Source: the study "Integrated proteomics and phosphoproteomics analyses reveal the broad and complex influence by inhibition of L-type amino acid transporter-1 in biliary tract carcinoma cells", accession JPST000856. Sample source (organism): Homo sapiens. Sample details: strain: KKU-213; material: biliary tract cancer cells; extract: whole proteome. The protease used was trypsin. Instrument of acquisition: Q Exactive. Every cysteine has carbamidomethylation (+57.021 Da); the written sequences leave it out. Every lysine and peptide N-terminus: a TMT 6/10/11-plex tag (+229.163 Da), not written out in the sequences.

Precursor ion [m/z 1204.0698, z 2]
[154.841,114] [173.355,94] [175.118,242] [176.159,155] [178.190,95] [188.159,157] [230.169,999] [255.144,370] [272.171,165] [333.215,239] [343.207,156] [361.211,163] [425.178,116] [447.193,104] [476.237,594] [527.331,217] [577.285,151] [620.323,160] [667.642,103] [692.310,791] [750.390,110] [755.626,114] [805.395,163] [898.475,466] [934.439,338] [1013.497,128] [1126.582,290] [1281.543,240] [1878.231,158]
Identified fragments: 175.118: y1, 230.169: intact tag, 255.144: y2-NH3, 272.171: y2, 333.215: a1, 343.207: y3, 361.211: b1, 476.237: b2, 527.331: y5, 577.285: b3, 692.310: b4, 805.395: b5, 898.475: y9, 934.439: b6, 1013.497: y10, 1126.582: y11, 1281.543: b9
First choice: MDTDLETMDLDQGGEALAPR
How sure: 99%
Modifications: only the fixed ones | Precursor error: +0.2 ppm | Share of listed intensity explained: 79% | Bond coverage: 13 of 19 | From protein: U5 small nuclear ribonucleoprotein 200 kDa helicase (SNRNP200, O75643) | Neutral mass: 2406.125 Da | Order not fixed by the main ion series: T7-D9, Q12-E15, A16-L17